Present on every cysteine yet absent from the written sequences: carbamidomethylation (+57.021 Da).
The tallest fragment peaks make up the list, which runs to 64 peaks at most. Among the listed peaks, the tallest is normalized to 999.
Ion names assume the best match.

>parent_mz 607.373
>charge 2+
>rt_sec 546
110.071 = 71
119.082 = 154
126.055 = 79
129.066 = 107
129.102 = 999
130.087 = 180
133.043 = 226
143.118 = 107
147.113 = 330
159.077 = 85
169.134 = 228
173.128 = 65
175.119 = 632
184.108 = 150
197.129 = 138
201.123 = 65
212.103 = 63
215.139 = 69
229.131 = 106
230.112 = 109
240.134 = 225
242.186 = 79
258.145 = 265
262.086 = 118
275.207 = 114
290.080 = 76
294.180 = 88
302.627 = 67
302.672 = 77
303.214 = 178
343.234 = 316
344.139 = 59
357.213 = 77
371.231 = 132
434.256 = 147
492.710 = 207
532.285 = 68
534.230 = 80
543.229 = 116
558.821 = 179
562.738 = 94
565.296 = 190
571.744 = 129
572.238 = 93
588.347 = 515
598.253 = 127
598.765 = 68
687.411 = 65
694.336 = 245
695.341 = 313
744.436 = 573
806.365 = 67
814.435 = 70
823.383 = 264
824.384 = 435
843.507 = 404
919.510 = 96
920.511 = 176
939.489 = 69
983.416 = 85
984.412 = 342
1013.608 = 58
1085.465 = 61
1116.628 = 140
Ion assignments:
175.119: y1+
303.214: y2+
588.347: y5+
687.411: y6+
744.436: y7+
843.507: y8+
1013.608: y10+
201.123: b2+
258.145: b3+
371.231: b4+
240.134: b3-H2O+
173.128: a2+
343.234: a4+
357.213: int(SGIV)
Potential peptides:
- LSGIVGVPTSKR (prob. 90%)
Mods: none; Calculated monoisotopic mass: 1212.7190 Da; Matched intensity: 32%; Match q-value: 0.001; Species: Brachypodium distachyon; Measured neutral mass: 1212.731 Da; Order not fixed by the main ion series: L1-S2, P8-S10

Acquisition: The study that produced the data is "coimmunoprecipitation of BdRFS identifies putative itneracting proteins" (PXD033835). Material from Brachypodium distachyon was analysed. Recorded for this sample: material: leaf; health: healthy; extract: co-immunoprecipitation eluate, in-gel trypsin digest. Peptides were generated by digestion with trypsin. Precursors were fragmented using HCD; instrument: Q Exactive HF.